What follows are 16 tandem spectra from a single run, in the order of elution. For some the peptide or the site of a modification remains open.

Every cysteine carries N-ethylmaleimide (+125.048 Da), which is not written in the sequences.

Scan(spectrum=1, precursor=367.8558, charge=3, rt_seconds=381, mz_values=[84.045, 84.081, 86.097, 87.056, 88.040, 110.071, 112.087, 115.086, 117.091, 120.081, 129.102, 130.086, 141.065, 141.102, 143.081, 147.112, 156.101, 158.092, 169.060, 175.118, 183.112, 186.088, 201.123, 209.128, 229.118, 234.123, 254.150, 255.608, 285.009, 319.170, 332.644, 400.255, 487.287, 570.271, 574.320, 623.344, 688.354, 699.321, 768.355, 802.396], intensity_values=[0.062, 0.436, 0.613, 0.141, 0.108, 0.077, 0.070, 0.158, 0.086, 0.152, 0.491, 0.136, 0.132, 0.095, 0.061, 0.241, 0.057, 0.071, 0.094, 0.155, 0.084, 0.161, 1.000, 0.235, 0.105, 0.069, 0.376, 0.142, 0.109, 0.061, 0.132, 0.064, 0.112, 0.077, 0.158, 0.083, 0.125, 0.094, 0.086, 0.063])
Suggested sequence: unassigned

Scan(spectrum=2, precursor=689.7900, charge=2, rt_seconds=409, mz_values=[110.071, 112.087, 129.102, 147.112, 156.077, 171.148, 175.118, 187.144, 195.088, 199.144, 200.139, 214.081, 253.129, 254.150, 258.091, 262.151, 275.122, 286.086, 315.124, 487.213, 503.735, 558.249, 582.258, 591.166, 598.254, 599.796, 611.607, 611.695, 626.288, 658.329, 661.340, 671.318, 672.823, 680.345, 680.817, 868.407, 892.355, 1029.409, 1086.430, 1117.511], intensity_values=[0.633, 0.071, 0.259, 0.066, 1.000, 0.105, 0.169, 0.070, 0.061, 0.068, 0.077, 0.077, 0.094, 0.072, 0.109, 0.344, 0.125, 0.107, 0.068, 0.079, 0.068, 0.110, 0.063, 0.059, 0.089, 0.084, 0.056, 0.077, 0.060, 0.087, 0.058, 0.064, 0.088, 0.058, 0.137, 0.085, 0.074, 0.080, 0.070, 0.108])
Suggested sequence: no peptide assigned

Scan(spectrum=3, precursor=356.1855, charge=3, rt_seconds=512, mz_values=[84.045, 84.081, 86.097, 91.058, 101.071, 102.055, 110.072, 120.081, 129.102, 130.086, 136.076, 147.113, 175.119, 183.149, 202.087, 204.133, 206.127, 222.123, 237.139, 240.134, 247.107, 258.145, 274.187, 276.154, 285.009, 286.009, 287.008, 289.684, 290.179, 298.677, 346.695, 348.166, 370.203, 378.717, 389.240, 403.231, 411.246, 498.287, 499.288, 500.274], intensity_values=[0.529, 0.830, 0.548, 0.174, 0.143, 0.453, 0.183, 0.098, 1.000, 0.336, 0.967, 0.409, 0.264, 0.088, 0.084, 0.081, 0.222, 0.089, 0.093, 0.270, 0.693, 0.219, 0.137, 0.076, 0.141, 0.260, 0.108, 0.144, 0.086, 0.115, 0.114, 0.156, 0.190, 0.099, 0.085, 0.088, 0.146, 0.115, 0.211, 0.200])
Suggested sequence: EYEKQLEK
ID confidence: moderate
Peak identities: 84.045 immonium E-H2O | 84.081 immonium K-NH3 | 86.097 immonium L/I | 101.071 immonium Q | 102.055 a_1 | 129.102 y_1-H2O | 130.086 y_1-NH3 | 136.076 immonium Y | 147.113 y_1 | 258.145 y_2-H2O | 276.154 y_2 | 378.717 y_6-H2O++ | 389.240 y_3 | 499.288 y_4-H2O | 500.274 y_4-NH3

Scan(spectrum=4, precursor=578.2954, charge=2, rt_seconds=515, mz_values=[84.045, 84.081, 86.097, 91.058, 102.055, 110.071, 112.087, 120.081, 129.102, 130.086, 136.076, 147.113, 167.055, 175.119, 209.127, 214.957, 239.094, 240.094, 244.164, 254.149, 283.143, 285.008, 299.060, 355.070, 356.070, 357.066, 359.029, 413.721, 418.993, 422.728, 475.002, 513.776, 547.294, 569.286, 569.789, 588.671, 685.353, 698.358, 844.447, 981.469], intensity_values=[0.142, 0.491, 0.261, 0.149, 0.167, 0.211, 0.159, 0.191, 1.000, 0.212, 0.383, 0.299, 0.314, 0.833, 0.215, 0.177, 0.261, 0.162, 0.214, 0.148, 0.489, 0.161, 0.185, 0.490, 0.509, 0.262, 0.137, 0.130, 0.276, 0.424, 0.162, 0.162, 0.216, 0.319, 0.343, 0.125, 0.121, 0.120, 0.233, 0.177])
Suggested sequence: no confident match

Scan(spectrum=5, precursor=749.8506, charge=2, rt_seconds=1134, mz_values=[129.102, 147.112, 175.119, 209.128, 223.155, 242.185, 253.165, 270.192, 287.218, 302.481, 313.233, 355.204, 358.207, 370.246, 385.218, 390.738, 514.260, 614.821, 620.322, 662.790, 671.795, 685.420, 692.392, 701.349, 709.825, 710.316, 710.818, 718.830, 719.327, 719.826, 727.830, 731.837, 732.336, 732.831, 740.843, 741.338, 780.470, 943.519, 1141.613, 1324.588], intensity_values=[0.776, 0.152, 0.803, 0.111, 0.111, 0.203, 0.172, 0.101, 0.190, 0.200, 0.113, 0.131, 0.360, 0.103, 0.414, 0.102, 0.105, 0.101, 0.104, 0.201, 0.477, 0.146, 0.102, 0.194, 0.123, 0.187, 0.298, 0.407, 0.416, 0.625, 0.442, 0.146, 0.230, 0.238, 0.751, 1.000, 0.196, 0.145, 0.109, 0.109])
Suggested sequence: unidentified

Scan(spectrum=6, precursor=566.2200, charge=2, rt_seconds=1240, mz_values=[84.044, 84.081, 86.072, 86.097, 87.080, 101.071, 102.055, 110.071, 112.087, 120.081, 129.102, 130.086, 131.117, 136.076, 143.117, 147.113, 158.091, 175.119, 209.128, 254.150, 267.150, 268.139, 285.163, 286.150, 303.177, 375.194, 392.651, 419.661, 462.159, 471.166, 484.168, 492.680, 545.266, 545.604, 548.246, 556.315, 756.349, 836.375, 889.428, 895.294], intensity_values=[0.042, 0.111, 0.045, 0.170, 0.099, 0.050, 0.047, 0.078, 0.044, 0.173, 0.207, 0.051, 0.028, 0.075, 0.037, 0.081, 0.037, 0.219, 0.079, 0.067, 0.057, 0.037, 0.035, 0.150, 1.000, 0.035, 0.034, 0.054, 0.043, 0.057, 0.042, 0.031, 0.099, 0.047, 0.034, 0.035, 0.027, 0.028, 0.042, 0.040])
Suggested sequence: unknown

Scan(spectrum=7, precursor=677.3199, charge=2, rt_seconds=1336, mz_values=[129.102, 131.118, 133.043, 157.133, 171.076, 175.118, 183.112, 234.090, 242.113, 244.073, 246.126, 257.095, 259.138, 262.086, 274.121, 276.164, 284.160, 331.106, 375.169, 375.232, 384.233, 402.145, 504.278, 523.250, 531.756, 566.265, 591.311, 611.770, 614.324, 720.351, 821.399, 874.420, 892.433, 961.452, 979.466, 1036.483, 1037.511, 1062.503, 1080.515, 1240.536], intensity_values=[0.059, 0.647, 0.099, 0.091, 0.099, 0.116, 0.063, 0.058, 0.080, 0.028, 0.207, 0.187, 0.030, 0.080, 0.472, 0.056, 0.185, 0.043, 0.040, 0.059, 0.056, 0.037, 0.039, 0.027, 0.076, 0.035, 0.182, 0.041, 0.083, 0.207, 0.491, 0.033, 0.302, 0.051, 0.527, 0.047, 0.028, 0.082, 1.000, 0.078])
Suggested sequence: unassigned

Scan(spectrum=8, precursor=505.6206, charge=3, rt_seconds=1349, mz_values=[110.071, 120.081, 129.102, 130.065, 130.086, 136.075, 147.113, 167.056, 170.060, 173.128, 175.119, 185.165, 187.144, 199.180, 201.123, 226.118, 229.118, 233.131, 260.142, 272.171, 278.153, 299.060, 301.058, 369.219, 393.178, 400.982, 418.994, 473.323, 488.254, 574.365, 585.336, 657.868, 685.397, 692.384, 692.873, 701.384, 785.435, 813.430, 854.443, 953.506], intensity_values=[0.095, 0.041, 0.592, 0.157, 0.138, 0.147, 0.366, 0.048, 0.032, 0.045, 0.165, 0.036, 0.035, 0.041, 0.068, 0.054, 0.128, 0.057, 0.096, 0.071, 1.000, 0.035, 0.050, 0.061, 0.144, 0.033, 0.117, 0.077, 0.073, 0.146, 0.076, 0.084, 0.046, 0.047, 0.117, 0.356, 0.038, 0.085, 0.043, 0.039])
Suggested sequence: not identified

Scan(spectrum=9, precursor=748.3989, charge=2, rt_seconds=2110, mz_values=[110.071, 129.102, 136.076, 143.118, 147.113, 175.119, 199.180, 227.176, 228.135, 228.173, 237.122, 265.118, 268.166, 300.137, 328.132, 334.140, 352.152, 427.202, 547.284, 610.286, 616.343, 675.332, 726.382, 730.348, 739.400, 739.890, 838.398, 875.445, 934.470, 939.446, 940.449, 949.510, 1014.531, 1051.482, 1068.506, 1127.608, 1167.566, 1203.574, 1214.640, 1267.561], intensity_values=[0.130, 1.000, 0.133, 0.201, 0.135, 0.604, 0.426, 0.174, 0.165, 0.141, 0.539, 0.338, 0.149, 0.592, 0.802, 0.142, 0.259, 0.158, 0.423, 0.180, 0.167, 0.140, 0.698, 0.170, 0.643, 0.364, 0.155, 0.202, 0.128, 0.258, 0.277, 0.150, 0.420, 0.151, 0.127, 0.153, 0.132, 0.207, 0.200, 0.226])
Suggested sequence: none found

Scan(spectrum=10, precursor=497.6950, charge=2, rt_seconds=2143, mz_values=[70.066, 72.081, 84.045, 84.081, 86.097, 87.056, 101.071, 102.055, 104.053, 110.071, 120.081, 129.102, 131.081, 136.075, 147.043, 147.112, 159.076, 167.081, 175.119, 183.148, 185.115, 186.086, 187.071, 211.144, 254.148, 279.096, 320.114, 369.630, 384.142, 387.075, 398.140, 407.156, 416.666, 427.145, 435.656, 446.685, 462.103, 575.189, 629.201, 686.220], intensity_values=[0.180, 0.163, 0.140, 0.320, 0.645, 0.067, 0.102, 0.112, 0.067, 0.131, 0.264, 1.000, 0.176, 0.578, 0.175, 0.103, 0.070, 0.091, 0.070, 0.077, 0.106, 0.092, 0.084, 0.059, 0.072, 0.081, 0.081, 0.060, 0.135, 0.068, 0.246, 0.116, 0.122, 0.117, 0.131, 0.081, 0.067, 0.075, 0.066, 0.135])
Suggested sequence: none found

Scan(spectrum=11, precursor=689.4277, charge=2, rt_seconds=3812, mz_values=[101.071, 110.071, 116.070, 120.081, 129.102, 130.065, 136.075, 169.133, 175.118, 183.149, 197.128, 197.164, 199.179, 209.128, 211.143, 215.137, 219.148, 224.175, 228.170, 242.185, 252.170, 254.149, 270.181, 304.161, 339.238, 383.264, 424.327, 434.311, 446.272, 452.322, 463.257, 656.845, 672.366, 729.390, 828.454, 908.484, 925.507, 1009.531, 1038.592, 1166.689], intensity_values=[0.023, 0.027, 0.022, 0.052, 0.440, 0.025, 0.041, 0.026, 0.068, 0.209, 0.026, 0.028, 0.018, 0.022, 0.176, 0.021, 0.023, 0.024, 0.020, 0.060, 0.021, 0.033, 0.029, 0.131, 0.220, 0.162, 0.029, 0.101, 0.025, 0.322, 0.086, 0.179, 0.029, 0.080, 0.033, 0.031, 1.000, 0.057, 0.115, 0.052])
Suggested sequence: no confident match

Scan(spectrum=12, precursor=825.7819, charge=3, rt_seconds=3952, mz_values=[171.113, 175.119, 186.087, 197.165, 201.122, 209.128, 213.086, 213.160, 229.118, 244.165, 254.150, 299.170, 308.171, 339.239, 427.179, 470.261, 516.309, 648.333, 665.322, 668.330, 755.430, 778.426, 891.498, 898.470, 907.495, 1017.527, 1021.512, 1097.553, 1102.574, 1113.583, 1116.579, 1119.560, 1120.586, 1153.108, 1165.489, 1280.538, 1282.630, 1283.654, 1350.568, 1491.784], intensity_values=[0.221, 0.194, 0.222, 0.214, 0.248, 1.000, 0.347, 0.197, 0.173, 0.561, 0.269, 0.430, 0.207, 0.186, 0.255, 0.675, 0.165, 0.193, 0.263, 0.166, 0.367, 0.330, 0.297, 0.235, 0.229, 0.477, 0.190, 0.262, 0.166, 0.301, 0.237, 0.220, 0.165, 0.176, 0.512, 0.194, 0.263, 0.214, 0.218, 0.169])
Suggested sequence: GITFEDVRVPKENVLIGEGAGFK
ID confidence: weak
Peak identities: 171.113 b_2 | 186.087 internal-GAG | 244.165 a_3 | 254.150 b_3-H2O | 665.322 y_7 | 891.498 y_9 | 1017.527 b_9 | 1097.553 b_10-NH3 | 1102.574 y_20++ | 1153.108 y_21++

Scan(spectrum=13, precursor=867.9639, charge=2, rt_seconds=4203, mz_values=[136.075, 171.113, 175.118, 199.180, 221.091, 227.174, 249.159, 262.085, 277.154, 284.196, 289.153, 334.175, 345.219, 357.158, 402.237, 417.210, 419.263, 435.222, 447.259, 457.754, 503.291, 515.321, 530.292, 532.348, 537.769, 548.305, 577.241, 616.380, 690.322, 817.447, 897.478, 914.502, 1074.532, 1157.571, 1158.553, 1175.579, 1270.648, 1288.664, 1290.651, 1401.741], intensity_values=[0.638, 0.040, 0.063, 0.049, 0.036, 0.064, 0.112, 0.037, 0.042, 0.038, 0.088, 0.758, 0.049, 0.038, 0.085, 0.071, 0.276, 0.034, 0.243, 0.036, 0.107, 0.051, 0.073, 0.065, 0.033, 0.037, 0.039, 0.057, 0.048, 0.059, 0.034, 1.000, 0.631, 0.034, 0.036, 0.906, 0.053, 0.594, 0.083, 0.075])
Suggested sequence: no confident match

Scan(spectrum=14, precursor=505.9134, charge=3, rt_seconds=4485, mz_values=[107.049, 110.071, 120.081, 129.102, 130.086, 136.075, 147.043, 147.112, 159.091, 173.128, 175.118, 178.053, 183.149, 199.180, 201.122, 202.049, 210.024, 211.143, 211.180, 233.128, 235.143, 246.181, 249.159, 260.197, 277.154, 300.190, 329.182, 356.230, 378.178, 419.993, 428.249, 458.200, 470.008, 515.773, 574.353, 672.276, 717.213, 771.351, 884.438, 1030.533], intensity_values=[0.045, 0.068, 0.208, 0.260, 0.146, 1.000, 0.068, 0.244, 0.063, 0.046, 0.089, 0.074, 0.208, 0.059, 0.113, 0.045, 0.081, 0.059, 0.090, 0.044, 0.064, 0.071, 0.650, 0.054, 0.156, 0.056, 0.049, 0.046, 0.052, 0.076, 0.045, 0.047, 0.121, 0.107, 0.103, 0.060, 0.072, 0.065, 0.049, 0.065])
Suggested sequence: no confident match

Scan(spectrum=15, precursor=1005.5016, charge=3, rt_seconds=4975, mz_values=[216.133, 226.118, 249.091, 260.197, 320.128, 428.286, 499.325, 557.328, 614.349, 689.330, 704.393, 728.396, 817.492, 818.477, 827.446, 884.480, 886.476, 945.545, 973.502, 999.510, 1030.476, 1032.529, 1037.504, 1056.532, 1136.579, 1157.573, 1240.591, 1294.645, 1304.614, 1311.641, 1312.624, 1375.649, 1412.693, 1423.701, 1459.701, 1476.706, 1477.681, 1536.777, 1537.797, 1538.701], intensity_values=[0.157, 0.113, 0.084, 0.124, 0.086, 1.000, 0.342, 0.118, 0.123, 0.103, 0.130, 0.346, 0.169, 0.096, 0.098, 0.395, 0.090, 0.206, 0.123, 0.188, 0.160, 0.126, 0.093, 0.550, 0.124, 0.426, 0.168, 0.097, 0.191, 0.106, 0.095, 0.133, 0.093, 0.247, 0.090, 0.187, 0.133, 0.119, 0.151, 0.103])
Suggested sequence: not identified
Some peaks fit a peptide that may have been co-isolated: SKIVEFLQSFDEITAM(ox)TGDGVNDAPALK [z=3] - 216.133 b_2 | 260.197 y_2 | 428.286 b_4 | 499.325 y_5 | 557.328 b_5 | 614.349 y_6 | 704.393 b_6 | 728.396 y_7 | 884.480 y_9 | 945.545 b_8 | 999.510 y_10 | 1056.532 y_11 | 1157.573 y_12 | 1304.614 y_13 | 1375.649 y_14 | 1476.706 y_15

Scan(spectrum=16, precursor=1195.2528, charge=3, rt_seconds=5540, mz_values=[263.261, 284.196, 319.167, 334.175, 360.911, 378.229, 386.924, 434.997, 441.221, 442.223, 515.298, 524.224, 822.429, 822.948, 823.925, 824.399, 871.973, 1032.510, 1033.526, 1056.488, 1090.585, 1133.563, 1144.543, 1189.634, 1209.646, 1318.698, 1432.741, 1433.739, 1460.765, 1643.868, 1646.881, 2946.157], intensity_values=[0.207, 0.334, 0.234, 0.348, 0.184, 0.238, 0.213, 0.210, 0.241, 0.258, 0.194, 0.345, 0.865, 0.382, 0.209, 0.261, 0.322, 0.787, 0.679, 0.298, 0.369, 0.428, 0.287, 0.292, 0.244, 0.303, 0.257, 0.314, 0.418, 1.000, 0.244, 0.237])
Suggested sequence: no confident match

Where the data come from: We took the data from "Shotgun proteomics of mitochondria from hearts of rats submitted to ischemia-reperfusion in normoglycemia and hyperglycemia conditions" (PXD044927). Material from Rattus norvegicus was analysed. Sample conditions: material: cardiac mitochondria; treatment: ex vivo ischemia-reperfusion; medium: hyperglycemic Krebs-Henseleit buffer. Enzyme: trypsin. Spectra were acquired on Q Exactive HF.